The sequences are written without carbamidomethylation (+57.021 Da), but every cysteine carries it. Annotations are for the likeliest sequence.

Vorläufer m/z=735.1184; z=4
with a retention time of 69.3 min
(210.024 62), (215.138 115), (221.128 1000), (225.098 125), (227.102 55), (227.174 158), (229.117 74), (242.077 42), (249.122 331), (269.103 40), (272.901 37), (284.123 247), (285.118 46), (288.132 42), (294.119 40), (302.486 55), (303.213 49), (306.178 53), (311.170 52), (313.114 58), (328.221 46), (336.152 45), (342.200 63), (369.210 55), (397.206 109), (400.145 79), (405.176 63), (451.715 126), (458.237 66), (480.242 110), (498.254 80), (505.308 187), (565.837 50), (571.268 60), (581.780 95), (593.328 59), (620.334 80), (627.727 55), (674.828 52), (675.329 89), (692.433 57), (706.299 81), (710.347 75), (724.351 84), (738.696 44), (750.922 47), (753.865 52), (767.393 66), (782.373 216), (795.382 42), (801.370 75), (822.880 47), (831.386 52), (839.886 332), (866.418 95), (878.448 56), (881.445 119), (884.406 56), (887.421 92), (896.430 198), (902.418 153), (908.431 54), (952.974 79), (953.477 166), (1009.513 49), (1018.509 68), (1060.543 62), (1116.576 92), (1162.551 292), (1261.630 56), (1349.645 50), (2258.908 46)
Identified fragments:
303.213,y2 +KR
505.308,y4 +TT
620.334,y5 +D
767.393,y6 +F
881.445,y7 +N
1018.509,y8 +H
1162.551,y10 +GS
581.780,y10++
1261.630,y11 +V
674.828,y12++ +S
710.347,y13++ +A
753.865,y14++ +S
782.373,y15++ +G
839.886,y16++ +D
896.430,y17++ +L
952.974,y18++ +L
1009.513,y19++ +I
1116.576,y21++ +IT
249.122,b2 +TF
336.152,b3 +S
706.299,b7
831.386,y16-NH3++
887.421,y17-H2O++
405.176,b4-H2O
801.370,b8-H2O
902.418,b9-H2O
221.128,a2
215.138,int(IT)
225.098,int(SH)
227.174,int(IL)
229.117,int(DI)
284.123,int(PAD)
328.221,int(ITI)
342.200,int(LLD)
397.206,int(PADI)
498.254,int(PADIT)
953.477,y18++ M+1
Assignment: TFSSPADITILLDGSASVGSHNFDTTKR [99%]
Modifications: none
Formula: C127H201N35O45
Error: -2.4 ppm
Share of listed intensity explained: 72%
Cleavages seen: 19 of 27
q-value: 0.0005
Taxon: Homo sapiens
Measured neutral mass: 2936.444 Da
Peptide ends: one end was not made by the enzyme

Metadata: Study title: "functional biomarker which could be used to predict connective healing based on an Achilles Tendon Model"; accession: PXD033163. Species sampled: Homo sapiens. Experimental condition: material: Achilles tendon biopsy; clinical group: acute Achilles tendon rupture; method: C18 nanoLC, Q Exactive HF, data-dependent HCD. Digestion protease: trypsin. The fragmentation method was HCD.